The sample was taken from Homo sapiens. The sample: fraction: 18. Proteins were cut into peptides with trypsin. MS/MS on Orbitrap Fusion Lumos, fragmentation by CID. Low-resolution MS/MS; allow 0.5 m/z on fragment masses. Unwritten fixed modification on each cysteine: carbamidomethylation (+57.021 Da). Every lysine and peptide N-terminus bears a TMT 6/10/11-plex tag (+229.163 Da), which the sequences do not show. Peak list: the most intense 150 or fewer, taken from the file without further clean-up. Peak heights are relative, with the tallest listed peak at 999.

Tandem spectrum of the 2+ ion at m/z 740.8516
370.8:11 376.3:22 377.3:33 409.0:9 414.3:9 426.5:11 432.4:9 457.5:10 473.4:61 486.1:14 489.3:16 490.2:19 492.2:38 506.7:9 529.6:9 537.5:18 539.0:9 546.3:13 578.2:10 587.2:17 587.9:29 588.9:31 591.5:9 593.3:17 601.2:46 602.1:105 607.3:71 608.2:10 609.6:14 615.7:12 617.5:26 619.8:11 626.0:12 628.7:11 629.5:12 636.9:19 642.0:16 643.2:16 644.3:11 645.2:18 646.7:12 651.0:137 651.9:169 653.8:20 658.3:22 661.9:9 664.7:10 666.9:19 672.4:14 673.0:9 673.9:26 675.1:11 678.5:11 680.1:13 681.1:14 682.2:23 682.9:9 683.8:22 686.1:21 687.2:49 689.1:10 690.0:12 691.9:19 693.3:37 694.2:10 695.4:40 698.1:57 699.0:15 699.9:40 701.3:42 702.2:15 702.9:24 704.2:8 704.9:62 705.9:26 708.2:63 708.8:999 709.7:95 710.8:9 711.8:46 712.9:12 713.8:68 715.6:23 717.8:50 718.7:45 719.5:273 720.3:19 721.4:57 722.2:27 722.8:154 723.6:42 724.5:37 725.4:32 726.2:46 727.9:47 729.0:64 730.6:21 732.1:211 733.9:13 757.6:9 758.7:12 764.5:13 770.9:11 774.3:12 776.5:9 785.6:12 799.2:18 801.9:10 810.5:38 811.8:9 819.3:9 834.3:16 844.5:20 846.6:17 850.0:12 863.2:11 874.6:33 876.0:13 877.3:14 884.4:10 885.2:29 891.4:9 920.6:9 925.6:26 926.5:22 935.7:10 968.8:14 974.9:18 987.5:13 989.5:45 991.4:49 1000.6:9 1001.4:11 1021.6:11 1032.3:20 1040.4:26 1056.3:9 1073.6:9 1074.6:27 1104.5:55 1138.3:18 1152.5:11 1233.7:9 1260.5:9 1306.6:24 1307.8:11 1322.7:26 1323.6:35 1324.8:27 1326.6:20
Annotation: 377.3 [y3] | 492.2 [y4] | 607.3 [y5] | 991.4 [y9] | 874.6 [b6] | 989.5 [b7] | 1104.5 [b8] | 1306.6 [b10] | 732.1 [precursor-H2O^2] | 608.2 [y5 isotope]
Hits:
1. LM[Oxidation]PTADDDMAR, probable
Chemical formula: C57[13C]4H102N15[15N]O22S2; Calculated monoisotopic mass: 1479.6901 Da; Matched intensity: 11%; Bonds covered: 5 of 10; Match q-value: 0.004; Observed mass: 1479.689 Da; Residues whose order the peaks leave open: L1-M2, P3-D6, M9-A10